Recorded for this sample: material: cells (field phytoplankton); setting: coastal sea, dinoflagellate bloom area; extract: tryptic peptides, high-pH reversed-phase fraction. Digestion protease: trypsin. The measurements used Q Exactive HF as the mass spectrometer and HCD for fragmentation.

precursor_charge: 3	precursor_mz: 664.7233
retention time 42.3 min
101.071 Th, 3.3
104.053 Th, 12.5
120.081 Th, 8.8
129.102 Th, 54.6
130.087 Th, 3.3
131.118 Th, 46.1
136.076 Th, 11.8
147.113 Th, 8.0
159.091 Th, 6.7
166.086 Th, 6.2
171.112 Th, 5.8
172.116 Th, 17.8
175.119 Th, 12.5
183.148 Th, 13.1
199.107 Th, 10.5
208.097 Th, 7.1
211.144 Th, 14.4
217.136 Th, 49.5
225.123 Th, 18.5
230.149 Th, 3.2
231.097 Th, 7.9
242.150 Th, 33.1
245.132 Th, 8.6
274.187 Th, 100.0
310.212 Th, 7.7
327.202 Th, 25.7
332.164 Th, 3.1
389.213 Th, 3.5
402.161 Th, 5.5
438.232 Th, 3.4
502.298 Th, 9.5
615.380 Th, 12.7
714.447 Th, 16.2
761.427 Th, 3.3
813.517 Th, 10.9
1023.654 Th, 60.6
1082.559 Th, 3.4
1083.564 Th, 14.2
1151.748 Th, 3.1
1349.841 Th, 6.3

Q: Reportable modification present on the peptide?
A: No reportable modification.

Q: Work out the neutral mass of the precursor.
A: 1991.148 Da, calculated as (m/z − 1.00728) × 3.

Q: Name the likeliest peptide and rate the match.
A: LQTEGNPTKPLVVILDVR
Assignment confidence: confident, 99%

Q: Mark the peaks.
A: Imm-Q at 101.07 | int. PT-CO at 171.11 | y1 at 175.12 | int. PL-CO at 183.15 | int. PT at 199.11 | int. PL at 211.14 | b2-NH3 at 225.12 | int. TK at 230.15 | int. TE at 231.10 | b2 at 242.15 | y2 at 274.19 | int. PLV at 310.21 | int. PTK at 327.20 | y3 at 389.21 | int. TEGN at 402.16 | y4 at 502.30 | y5 at 615.38 | y6 at 714.45 | y7 at 813.52 | y9 at 1023.65 | y10 at 1151.75 | y12 at 1349.84

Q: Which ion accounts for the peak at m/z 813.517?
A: The peak at m/z 813.517 is y7: the last 7 residues (VVILDVR), charge 1+.

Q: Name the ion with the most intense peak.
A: m/z 274.187 corresponds to y2, i.e. the last 2 residues (VR), charge 1+.

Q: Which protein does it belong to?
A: Response regulatory domain-containing protein (PCOR1329_LOCUS43836, A0ABN9TZG3, Prorocentrum cordatum), residues 96 to 113.

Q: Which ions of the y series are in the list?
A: y1, y2, y3, y4, y5, y6, y7, y9, y10 and y12.